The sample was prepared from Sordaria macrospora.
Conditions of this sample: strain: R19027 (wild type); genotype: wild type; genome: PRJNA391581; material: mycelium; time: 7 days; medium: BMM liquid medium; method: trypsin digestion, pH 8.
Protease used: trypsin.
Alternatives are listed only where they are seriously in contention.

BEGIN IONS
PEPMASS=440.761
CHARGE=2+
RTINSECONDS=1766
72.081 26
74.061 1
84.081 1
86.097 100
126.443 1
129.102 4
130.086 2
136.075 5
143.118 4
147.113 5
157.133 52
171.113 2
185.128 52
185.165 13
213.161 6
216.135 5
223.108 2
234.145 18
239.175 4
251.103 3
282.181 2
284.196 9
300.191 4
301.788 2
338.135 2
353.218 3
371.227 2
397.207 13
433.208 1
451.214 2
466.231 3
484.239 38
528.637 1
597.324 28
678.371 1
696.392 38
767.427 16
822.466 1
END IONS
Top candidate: LAVISYSK
Certainty: very strong
Mods: none
Formula: C41H69N9O12
Monoisotopic mass: 879.5066 Da
Explained intensity: 96%
Bonds covered: 7 of 7
Protein: Importin N-terminal domain-containing protein (SMACR_04482, A0A8S9A044)
Residues: 836-843
Observed mass: 879.507 Da
Order not shown by the fragments: none
Assignments:
72.081  imm. V
84.081  imm. K-NH3
86.097  imm. L/I
129.102  y1-H2O
130.086  y1-NH3
136.075  imm. Y
143.118  int(AV-CO)
147.113  y1
157.133  a2
171.113  int(AV)
185.128  b2
185.165  int(VI-CO)
213.161  int(VI)
216.135  y2-H2O
223.108  int(SY-CO)
234.145  y2
251.103  int(SY)
282.181  int(VIS-H2O)
284.196  b3
300.191  int(VIS)
338.135  int(SYS)
371.227  int(AVIS)
397.207  y3
466.231  y4-H2O
484.239  y4
597.324  y5
696.392  y6
767.427  y7